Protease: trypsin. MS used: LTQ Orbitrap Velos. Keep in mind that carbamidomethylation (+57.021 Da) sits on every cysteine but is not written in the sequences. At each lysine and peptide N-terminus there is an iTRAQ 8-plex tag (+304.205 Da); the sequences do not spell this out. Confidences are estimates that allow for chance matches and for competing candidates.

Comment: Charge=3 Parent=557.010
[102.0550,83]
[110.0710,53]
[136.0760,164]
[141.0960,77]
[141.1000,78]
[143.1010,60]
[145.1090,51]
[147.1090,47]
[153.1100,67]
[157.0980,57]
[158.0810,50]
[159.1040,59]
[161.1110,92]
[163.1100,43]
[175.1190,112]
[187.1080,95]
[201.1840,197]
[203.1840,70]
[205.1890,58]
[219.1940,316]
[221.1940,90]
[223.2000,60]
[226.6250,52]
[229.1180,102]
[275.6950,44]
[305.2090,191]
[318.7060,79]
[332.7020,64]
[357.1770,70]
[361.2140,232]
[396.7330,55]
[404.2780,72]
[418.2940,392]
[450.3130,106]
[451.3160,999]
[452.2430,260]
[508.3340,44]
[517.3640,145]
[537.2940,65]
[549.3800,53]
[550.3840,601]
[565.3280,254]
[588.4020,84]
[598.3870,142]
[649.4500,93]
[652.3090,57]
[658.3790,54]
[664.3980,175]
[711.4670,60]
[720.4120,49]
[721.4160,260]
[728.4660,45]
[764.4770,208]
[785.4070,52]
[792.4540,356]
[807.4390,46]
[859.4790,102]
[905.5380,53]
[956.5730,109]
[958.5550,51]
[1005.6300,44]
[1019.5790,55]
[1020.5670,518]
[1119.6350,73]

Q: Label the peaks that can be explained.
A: 451.3160 [y1+ +K]; 550.3840 [y2+ +V]; 275.6950 [y2++]; 649.4500 [y3+ +V]; 764.4770 [y4+ +D]; 452.2430 [b1+ +M(+15.99)]; 565.3280 [b2+ +L]; 664.3980 [b3+ +V]; 721.4160 [b4+ +G]; 792.4540 [b5+ +A]; 905.5380 [b6+ +L]; 1020.5670 [b7+ +D]; 1119.6350 [b8+ +V]; 157.0980 [int VG]; 229.1180 [int LD]; 357.1770 [int GALD]; 305.2090 [tag ion]

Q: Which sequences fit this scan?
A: M(+15.99)LVGALDVVK (0.99)

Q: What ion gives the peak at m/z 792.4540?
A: At m/z 792.4540 the ion is b5+, which denotes the first 5 residues (MLVGA), charge 1+.

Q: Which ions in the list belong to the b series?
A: b1, b2, b3, b4, b5, b6, b7 and b8.